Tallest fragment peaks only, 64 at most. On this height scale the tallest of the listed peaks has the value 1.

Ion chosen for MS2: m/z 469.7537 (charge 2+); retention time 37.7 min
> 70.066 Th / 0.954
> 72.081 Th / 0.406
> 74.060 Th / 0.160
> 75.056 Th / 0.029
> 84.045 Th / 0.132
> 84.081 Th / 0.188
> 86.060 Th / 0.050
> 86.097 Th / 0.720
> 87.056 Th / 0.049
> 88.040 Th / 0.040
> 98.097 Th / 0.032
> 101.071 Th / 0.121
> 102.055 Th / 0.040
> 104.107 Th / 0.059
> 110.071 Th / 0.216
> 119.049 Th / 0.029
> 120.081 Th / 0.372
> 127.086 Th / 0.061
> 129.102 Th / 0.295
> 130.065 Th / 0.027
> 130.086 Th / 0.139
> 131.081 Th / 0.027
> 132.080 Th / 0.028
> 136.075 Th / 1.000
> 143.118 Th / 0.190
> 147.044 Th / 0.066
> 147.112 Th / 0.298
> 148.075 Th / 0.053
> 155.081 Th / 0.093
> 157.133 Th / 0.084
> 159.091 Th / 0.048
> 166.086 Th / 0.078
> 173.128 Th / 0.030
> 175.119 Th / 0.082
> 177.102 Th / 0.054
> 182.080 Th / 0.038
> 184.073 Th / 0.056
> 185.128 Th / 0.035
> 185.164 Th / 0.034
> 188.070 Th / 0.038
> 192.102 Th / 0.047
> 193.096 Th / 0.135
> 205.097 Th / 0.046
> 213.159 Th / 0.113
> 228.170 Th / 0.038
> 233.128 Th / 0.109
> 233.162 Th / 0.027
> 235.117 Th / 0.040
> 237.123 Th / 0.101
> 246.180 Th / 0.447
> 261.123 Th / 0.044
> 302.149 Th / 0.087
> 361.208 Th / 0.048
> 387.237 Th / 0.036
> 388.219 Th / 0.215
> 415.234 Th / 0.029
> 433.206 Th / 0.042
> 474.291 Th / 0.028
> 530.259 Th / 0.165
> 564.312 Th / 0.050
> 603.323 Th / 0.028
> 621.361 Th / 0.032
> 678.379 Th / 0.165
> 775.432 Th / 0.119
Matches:
#1 YPGFIDVK (99%)
PTMs: none
Monoisotopic mass: 937.4909 Da
Share of listed intensity explained: 72%
Bond coverage: 7 of 7
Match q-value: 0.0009
Observed mass: 937.493 Da
Residues whose order the peaks leave open: none
Peak labels: y1 147.112, y2 246.180, y3 361.208, y4 474.291, y5 621.361, y6 678.379, y7 775.432, y7^2 388.219, b2 261.123, y1-18 129.102, y1-17 130.086, y2-18 228.170, a2 233.128, int. PG-28 127.086, int. PG 155.081, int. GF-28 177.102, int. GF 205.097, int. PGF 302.149, int. PGFI 415.234, int. GFID 433.206, int. PGFID 530.259, imm(P) 70.066, imm(V) 72.081, imm(K-17) 84.081, imm(L/I) 86.097, imm(D) 88.040, imm(F) 120.081, imm(Y) 136.075

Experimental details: The sample: material: liver. Cleavage enzyme: trypsin. These are HCD spectra.